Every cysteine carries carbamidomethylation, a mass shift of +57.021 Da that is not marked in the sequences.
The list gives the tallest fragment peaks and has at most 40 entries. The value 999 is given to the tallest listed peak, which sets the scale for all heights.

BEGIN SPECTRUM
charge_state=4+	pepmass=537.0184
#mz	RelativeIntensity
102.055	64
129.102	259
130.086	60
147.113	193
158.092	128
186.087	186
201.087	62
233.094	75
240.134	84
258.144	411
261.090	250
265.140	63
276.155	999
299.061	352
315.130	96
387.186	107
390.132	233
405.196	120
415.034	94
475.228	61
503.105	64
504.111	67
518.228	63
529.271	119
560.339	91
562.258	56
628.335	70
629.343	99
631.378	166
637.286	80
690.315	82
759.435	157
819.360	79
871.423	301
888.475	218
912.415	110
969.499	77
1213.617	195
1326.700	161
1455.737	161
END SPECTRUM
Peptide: SRSGSSQELDVKPSASPQER
Posterior probability: 90%
PTMs: none | Molecular formula: C86H145N29O35 | Calculated mass: 2144.0458 Da | Explained intensity: 26% | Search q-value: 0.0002 | Species: Homo sapiens
Fragment matches: imm E = 102.055; y1-NH3 = 158.092; b4-NH3²⁺ = 186.087; y4²⁺ = 265.140; b5 = 475.228; y4 = 529.271; b6 = 562.258; b7 = 690.315; b8 = 819.360; y8 = 871.423; y11 = 1213.617; y12 = 1326.700; y13 = 1455.737

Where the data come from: Species of origin: Homo sapiens. Experimental condition: strain: HCT116; material: cells; treatment: DSP crosslinking; extract: immunoprecipitation, on-bead tryptic digest. The protease here was trypsin. Instrument of acquisition: Q Exactive Plus. The software merged each recognised isotope cluster into one peak at charge 1.